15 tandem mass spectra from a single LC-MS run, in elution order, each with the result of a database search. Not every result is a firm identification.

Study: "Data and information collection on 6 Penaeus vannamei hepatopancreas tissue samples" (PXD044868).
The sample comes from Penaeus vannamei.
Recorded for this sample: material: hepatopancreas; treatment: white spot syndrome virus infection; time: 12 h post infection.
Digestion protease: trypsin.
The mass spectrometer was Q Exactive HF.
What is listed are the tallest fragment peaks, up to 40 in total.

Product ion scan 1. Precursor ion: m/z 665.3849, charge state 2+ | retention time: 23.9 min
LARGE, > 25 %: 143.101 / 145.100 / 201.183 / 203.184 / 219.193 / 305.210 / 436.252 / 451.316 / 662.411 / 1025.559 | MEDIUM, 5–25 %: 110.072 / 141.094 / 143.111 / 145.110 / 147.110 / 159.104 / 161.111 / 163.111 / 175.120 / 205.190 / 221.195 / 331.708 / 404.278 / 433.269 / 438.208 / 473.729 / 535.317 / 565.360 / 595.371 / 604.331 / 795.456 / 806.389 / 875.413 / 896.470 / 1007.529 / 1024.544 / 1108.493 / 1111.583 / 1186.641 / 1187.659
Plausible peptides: unassigned

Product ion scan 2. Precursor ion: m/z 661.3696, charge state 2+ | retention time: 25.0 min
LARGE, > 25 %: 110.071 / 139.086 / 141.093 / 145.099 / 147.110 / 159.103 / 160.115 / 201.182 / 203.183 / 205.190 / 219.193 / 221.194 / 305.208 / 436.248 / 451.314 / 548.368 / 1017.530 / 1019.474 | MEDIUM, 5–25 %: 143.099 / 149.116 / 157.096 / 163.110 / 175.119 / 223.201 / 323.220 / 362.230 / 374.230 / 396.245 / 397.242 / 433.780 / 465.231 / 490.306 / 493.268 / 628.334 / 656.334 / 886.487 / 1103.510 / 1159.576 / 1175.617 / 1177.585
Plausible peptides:
#1 (itraq8)-MGYTGGK(itraq8) (50%)
Peak annotations:
  451.314 y1
  305.208 tag ion
  436.248 b1
  886.487 y6
  493.268 b2
  656.334 b3
  628.334 a3

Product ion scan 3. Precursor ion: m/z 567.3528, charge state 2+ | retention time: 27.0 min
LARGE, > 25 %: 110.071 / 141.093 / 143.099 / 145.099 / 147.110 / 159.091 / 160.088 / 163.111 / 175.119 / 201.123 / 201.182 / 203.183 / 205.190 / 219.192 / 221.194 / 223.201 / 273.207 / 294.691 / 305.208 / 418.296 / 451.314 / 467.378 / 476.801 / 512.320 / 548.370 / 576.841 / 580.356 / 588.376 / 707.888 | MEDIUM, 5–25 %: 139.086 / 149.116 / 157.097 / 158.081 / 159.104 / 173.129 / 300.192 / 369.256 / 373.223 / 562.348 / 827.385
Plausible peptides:
#1 TVVFVHK(itraq8) (25%)
Peak annotations:
  451.314 y1
  201.123 b2
  110.071 immonium H
  588.376 y2
  173.129 a2
  300.192 b3

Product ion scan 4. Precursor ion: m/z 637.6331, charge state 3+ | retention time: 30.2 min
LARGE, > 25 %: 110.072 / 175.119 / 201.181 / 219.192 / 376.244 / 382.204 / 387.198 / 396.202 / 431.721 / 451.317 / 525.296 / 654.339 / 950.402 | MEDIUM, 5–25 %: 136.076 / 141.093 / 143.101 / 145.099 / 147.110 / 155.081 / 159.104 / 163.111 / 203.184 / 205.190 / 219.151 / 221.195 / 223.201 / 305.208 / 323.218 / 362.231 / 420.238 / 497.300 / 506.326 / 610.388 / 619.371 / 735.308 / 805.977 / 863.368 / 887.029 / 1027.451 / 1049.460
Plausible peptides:
#1 (itraq8)-DFSHAVSGAGGDREAM (90%)
Peak annotations:
  110.072 immonium H
  396.202 b4 2+
  654.339 b3
  950.402 y10
  431.721 b5 2+
  387.198 b4-H2O 2+
  1049.460 y11
  420.238 b1
  863.368 y9
  735.308 y7

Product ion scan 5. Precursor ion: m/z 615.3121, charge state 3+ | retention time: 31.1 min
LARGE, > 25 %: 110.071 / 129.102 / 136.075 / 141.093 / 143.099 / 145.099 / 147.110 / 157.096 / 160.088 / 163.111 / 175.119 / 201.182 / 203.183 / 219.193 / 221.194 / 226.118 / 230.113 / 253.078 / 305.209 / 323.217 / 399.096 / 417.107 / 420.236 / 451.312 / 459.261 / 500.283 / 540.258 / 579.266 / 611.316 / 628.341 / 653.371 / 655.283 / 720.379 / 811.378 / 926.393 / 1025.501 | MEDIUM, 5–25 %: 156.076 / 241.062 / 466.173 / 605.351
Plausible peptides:
#1 VGK(itraq8)DDVDGVDMAYR (85%)
Peak annotations:
  175.119 y1
  926.393 y8
  157.096 b2
  811.378 y7
  305.209 tag ion
  540.258 y4
  655.283 y5
  136.075 immonium Y
  129.102 a2
  720.379 GK(itraq8)DD internal
  605.351 GK(itraq8)D internal

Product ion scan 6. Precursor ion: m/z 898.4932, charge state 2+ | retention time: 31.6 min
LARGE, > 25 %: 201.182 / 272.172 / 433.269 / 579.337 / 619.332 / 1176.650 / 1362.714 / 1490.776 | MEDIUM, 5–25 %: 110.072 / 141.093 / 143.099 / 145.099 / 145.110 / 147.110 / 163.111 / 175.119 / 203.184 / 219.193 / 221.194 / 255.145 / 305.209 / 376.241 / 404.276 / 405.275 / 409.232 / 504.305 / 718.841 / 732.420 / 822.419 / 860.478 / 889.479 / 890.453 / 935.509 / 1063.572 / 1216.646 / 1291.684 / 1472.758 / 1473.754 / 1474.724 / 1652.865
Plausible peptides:
#1 (itraq8)-QADIQIQDGLHPR with an M+1 precursor (99%)
Peak annotations:
  579.337 y5
  433.269 b1
  619.332 b3
  272.172 y2
  1176.650 y10
  1362.714 y12
  110.072 immonium H
  889.479 parent-NH3 2+
  860.478 b5
  175.119 y1
  1216.646 b8
  1291.684 y11
  504.305 b2
  732.420 b4
  822.419 y7
  405.275 a1
  1063.572 y9
  935.509 y8
  409.232 y3
  255.145 y2-NH3

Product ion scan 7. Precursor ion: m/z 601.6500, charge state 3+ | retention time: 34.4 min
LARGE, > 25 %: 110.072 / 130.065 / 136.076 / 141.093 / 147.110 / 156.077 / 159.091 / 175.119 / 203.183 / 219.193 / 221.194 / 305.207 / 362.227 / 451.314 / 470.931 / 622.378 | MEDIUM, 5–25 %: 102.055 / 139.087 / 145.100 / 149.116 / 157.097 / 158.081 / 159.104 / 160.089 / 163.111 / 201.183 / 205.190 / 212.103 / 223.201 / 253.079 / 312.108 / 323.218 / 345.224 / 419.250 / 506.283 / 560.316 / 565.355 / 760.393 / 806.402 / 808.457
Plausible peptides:
#1 (itraq8)-NSWNTSWGNK(itraq8) with an M+1 precursor (98%)
Peak annotations:
  159.091 immonium W
  622.378 y3
  451.314 y1
  305.207 tag ion
  506.283 b2
  419.250 b1
  565.355 y2
  808.457 y4
  806.402 b4

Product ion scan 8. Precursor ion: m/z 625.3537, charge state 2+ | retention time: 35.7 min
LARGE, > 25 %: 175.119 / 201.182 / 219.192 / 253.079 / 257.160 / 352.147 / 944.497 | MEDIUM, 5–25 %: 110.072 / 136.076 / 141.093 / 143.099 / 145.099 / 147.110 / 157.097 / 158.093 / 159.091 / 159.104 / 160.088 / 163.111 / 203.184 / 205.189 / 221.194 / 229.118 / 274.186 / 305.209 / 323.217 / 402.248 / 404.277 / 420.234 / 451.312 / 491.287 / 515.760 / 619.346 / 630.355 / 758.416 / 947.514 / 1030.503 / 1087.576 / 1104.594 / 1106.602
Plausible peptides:
#1 (itraq8)-WQVENIR with an M+1 precursor (90%)
Peak annotations:
  175.119 y1
  944.497 b5-NH3
  758.416 y6
  159.091 immonium W
  158.093 y1-NH3
  402.248 y3
  630.355 y5
  619.346 b2
  491.287 b1

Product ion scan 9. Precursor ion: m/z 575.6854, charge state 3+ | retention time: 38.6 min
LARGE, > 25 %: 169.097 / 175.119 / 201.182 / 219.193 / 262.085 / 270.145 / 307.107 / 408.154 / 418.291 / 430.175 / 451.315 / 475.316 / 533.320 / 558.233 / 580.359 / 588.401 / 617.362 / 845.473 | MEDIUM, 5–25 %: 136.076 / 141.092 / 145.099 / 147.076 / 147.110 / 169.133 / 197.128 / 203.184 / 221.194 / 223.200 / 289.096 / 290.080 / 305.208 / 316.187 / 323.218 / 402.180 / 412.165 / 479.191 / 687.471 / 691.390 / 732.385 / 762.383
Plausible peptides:
#1 (itraq8)-GLIVDQTIEK(itraq8) with an M+1 precursor (75%)
Peak annotations:
  451.315 y1
  588.401 b3
  580.359 y2
  475.316 b2
  687.471 b4

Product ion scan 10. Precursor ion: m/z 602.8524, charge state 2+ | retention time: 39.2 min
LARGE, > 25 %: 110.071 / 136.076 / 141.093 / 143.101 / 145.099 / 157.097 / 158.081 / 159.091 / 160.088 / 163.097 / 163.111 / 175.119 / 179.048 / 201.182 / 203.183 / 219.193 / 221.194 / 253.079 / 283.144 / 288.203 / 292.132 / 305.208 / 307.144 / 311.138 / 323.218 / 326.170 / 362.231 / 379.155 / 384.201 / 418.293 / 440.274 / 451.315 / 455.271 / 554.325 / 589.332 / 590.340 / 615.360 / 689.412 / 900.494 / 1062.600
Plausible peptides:
#1 (itraq8)-GVEVPFRP (40%)
Peak annotations:
  590.340 b3
  362.231 b1
  615.360 y5
  689.412 b4

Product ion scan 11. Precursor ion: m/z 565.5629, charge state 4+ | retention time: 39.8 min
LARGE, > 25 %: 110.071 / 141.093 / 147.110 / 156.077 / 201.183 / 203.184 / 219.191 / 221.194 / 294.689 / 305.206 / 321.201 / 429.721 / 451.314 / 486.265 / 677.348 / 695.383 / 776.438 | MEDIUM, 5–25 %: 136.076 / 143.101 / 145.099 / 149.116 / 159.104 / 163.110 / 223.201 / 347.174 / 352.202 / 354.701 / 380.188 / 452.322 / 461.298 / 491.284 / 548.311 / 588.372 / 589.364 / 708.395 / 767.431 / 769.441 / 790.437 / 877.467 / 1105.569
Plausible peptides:
#1 (itraq8)-GEHMVIIQPLEPC(cam)K(itraq8) (60%)
Peak annotations:
  451.314 y1
  110.071 immonium H
  486.265 b6 2+
  429.721 b5 2+
  354.701 y3 2+
  708.395 y3
  380.188 b4 2+

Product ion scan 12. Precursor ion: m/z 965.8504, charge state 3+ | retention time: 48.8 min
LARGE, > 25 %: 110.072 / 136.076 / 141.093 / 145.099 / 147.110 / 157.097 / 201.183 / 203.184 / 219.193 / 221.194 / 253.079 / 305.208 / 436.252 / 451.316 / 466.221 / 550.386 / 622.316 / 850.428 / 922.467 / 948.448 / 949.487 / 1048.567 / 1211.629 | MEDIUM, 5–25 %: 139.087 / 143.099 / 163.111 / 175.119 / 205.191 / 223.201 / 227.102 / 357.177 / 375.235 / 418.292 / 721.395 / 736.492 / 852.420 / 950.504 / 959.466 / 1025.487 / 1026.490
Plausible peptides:
#1 (itraq8)-MADVEVVYPEHEVDLESVVK(itraq8) (99%)
Peak annotations:
  110.072 immonium H
  451.316 y1
  136.076 immonium Y
  949.487 b6
  1048.567 b7
  850.428 b5
  622.316 b3
  1211.629 b8
  550.386 y2
  436.252 b1
  852.420 b12 2+
  959.466 b14 2+
  736.492 y4
  227.102 PE internal
  721.395 b4

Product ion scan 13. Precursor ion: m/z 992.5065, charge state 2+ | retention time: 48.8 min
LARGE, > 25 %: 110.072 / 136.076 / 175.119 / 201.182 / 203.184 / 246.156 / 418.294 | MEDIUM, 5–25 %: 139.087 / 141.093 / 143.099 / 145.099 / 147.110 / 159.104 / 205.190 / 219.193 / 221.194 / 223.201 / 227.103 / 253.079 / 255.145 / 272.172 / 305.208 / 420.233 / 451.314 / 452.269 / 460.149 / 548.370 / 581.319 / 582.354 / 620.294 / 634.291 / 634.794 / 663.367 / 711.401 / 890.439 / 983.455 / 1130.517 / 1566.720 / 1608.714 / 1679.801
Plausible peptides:
#1 (itraq8)-LSNEEVTEDMFIPR (80%)
Peak annotations:
  418.294 b1
  175.119 y1
  663.367 y5
  272.172 y2
  1566.720 y13
  255.145 y2-NH3

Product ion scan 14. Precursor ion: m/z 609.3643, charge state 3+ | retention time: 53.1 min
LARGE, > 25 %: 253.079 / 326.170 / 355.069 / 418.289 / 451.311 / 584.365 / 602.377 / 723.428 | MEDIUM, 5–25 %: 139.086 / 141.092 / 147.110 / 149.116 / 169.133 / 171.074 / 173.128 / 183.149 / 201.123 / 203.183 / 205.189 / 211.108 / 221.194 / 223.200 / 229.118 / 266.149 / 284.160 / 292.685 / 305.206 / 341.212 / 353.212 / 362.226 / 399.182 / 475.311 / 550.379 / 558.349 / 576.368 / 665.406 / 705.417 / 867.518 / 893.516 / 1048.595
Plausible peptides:
#1 (itraq8)-GITFPIDLDVK(itraq8) (99%)
Peak annotations:
  451.311 y1
  723.428 b4
  326.170 PID internal
  558.349 b3-H2O
  550.379 y2
  576.368 b3
  665.406 y3
  475.311 b2
  362.226 b1
  893.516 y5
  1048.595 b7
  705.417 b4-H2O

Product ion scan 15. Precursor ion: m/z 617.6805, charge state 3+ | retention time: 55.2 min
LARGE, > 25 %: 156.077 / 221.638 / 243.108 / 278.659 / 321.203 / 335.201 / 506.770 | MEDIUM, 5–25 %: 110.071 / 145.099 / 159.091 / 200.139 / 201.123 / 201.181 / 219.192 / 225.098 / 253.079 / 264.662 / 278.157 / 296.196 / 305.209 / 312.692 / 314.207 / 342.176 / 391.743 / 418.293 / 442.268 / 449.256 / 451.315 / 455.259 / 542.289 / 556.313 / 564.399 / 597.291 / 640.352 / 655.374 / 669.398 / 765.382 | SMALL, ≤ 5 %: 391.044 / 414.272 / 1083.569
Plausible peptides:
#1 (itraq8)-HNIIDDALTVIVSH (99%)
Peak annotations:
  278.659 b2 2+
  156.077 y1
  335.201 b3 2+
  243.108 y2
  506.770 b6 2+
  221.638 b1 2+
  110.071 immonium H
  442.268 b1
  542.289 b7 2+
  556.313 b2
  640.352 b9-H2O 2+
  342.176 y3
  225.098 y2-H2O
  455.259 y4
  449.256 b5 2+
  669.398 b3
  305.209 tag ion
  201.123 TV internal
  391.743 b4 2+
  314.207 LTV internal
  655.374 y6
  296.196 LTV-H2O internal
  414.272 a1
  1083.569 b7